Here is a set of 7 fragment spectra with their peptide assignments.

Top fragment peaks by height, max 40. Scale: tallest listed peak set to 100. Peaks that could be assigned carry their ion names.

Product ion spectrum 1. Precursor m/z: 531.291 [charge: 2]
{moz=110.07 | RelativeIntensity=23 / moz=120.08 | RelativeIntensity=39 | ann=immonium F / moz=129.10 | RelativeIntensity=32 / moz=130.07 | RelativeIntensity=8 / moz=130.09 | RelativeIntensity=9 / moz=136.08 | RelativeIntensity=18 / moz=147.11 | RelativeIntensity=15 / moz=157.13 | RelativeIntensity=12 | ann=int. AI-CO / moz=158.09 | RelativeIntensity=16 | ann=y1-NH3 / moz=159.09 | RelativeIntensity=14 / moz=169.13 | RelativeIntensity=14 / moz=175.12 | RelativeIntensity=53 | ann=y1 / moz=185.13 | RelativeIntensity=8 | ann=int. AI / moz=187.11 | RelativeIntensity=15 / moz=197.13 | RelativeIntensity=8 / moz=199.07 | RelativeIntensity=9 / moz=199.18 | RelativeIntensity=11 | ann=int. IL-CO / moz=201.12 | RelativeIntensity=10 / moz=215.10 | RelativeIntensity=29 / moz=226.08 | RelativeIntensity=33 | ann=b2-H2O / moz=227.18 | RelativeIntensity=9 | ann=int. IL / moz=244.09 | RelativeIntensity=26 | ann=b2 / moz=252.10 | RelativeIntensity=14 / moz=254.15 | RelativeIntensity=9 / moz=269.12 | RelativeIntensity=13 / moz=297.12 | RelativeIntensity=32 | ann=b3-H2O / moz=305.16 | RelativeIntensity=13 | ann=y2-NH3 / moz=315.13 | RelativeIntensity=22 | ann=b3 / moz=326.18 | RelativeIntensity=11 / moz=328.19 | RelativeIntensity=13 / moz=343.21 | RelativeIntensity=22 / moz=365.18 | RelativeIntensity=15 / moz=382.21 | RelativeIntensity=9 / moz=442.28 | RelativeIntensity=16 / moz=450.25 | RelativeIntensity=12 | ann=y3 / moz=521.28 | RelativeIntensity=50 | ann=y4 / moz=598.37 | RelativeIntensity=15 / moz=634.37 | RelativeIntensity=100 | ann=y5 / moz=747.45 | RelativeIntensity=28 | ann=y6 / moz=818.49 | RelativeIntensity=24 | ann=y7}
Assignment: ENAILAQFR
Est. probability: 0.99
Competing matches: none found

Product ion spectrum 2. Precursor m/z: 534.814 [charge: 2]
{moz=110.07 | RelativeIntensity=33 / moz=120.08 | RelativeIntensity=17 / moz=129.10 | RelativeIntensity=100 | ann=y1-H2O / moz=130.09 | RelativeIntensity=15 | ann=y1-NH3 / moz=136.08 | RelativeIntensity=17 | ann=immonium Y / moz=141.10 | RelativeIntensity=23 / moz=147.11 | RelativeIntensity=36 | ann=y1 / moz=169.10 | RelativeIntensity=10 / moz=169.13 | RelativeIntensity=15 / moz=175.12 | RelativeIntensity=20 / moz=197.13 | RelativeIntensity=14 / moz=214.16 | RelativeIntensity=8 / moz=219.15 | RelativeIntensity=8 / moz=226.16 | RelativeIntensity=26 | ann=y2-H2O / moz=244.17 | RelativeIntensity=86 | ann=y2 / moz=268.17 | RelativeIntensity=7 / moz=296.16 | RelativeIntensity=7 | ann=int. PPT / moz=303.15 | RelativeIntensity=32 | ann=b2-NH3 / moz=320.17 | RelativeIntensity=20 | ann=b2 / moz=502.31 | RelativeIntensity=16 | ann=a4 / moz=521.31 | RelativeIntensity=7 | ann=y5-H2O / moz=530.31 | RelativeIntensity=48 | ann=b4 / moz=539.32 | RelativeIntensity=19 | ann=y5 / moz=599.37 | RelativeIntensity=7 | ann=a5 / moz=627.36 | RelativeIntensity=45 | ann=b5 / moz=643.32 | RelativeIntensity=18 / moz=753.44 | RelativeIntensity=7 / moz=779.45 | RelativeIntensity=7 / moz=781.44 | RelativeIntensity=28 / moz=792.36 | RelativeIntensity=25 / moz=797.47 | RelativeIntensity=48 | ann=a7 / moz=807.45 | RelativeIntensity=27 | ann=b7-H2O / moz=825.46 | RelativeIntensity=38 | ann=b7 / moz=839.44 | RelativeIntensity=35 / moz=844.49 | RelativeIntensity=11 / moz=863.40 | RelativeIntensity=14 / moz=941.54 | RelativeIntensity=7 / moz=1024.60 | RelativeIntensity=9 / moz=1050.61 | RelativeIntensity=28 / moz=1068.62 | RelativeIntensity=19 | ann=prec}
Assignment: YRPLPPTPK
Est. probability: 0.99
Competing matches: none found

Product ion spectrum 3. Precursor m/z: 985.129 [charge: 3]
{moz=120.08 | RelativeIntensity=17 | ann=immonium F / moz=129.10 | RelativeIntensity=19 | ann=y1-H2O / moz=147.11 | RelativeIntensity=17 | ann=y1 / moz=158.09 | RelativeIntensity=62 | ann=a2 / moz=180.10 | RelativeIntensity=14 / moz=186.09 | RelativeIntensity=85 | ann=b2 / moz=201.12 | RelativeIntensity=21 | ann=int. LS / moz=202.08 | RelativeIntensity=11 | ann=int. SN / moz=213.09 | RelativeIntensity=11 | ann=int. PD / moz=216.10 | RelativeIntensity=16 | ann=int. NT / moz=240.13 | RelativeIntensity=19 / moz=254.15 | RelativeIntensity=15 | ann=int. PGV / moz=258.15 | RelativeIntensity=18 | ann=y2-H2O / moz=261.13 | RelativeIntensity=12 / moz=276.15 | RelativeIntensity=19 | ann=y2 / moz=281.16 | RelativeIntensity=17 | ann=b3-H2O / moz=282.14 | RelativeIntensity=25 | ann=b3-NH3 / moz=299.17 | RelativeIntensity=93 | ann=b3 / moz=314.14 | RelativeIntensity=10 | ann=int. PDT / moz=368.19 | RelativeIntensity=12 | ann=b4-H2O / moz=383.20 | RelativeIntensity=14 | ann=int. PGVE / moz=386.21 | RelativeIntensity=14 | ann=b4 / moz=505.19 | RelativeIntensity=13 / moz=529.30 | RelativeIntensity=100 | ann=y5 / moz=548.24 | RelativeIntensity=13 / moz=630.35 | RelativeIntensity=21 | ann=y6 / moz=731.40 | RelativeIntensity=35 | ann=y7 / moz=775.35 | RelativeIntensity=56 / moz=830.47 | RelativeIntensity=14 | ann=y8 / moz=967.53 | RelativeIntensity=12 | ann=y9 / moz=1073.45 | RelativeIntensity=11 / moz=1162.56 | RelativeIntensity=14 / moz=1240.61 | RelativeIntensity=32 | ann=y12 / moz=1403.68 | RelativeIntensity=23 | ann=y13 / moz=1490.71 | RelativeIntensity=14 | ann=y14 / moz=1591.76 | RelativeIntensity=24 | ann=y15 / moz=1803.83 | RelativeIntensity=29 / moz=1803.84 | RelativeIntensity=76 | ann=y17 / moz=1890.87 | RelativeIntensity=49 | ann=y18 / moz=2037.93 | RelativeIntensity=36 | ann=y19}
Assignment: NALSSNTDIFSPDTSYGSEHVTTPGVEK
Est. probability: 0.99
Competing matches: none found

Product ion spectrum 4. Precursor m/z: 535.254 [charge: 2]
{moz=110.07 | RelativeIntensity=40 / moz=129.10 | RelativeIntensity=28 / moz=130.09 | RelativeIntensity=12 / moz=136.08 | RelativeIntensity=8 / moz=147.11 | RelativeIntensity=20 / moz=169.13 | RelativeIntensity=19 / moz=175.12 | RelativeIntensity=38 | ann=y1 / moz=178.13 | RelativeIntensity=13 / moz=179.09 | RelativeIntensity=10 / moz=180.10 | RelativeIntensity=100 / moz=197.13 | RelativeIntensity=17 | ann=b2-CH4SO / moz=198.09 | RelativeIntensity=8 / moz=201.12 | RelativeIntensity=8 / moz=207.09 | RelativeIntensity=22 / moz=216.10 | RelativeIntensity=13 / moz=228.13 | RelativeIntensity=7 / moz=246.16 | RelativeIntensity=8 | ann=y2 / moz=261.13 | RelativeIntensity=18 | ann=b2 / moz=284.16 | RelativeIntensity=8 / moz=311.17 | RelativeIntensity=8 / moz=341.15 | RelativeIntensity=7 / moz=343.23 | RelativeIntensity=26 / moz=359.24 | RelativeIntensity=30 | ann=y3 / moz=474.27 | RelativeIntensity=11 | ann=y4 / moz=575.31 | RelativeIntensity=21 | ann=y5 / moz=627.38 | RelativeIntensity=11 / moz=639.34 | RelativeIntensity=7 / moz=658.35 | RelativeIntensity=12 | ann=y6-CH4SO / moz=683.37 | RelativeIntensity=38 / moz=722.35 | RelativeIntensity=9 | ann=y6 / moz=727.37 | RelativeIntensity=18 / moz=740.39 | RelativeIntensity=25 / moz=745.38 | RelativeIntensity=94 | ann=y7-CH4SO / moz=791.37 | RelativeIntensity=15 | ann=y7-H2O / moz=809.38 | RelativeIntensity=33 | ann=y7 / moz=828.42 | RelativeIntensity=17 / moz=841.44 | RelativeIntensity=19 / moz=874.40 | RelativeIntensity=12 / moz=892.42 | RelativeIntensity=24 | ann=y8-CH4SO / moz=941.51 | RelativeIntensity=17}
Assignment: IM[Oxidation]SM[Oxidation]TDLAR
Est. probability: 0.99
Competing matches: none found

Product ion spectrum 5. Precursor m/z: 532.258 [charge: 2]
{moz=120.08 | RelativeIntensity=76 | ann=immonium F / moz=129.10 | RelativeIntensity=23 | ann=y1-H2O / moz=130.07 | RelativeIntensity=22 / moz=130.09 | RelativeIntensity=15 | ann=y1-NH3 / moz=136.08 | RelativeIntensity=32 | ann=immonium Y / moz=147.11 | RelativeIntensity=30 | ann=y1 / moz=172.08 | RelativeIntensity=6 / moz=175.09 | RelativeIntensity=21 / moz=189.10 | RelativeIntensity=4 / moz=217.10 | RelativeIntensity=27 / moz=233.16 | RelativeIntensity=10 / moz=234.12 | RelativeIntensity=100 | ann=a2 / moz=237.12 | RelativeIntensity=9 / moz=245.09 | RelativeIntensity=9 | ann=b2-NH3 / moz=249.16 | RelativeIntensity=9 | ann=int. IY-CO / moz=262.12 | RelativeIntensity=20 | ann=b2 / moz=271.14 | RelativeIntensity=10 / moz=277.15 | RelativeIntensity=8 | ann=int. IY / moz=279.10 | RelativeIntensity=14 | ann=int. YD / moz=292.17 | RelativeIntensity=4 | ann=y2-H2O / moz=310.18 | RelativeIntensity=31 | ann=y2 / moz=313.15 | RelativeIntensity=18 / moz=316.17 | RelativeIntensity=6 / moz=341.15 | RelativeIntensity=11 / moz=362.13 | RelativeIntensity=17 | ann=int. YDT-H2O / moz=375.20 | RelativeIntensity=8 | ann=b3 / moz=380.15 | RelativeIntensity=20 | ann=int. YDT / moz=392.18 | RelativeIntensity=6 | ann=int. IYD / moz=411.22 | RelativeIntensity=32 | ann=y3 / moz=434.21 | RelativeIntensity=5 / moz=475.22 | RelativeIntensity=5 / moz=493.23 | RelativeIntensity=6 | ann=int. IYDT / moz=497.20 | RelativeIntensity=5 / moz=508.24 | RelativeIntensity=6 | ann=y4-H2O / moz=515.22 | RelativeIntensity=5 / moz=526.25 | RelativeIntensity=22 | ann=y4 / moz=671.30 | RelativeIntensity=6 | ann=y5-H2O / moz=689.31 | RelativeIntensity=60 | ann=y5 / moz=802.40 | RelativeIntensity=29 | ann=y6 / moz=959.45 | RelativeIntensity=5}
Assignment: NFIYDTYK
Est. probability: 0.99
Competing matches: none found

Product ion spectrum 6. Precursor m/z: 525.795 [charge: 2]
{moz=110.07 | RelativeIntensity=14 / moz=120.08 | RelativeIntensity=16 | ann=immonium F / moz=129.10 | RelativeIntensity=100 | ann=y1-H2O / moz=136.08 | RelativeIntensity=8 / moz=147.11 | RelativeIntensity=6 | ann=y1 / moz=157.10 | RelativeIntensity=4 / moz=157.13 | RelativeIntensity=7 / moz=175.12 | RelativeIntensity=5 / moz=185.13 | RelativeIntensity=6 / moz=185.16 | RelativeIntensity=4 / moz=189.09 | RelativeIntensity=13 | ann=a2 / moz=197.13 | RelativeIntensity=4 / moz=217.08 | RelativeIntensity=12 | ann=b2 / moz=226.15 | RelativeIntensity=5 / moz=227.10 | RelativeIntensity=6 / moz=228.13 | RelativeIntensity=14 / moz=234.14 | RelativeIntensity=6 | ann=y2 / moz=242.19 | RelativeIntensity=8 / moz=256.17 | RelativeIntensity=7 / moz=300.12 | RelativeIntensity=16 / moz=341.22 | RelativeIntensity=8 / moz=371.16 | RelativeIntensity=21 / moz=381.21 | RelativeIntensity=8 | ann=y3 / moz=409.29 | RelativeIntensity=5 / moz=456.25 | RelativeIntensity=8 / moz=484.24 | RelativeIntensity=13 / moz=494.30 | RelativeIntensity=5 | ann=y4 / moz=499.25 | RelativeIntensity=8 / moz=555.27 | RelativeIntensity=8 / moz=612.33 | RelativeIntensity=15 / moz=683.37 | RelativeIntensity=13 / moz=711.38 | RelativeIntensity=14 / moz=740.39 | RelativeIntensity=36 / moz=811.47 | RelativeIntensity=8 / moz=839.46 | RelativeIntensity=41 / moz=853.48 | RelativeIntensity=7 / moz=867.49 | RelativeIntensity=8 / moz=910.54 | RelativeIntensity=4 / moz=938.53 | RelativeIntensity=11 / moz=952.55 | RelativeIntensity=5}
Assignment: SELNILFSK
Est. probability: 0.90
Competing matches: none found

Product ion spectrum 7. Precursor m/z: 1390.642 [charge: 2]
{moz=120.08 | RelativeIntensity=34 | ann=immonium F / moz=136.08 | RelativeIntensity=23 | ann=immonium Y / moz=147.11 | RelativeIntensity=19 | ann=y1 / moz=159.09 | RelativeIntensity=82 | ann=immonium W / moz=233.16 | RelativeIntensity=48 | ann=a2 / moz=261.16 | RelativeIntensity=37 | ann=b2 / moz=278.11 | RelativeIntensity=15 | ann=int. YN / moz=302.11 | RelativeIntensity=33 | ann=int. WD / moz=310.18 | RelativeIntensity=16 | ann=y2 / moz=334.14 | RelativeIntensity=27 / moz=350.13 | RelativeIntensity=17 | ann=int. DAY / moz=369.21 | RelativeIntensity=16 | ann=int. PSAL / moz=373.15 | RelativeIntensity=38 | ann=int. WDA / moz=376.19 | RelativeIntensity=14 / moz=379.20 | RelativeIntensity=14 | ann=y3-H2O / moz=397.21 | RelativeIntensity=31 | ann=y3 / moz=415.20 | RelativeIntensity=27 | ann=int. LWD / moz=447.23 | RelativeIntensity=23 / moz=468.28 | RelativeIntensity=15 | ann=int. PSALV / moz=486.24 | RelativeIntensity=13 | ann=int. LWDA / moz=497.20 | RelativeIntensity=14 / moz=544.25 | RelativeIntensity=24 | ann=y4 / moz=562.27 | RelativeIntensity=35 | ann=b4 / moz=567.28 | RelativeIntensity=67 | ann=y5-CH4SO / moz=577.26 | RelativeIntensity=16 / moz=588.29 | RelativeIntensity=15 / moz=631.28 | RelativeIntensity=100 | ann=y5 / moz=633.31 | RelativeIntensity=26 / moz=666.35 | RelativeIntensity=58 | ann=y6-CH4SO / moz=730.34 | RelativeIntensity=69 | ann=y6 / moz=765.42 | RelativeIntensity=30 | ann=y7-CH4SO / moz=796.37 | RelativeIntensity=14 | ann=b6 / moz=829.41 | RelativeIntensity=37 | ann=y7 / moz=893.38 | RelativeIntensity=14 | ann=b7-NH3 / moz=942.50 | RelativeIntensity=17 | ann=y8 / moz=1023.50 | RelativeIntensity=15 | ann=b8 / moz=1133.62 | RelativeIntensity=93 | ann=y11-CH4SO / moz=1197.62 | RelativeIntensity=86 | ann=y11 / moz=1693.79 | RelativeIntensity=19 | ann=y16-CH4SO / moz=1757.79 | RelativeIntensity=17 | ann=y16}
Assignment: FLWDAYNIDESNDPSALVVSM[Oxidation]SYK
Est. probability: 0.99
Competing matches: none found

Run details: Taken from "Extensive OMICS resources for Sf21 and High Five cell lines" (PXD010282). Species in the dataset: Spodoptera frugiperda and Trichoplusia ni. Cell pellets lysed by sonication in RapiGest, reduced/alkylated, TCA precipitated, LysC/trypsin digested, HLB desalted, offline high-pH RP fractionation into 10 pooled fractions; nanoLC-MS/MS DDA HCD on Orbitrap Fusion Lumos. Proteins were cut into peptides with trypsin. Fragments with a clear isotope pattern were recalculated as singly charged ions.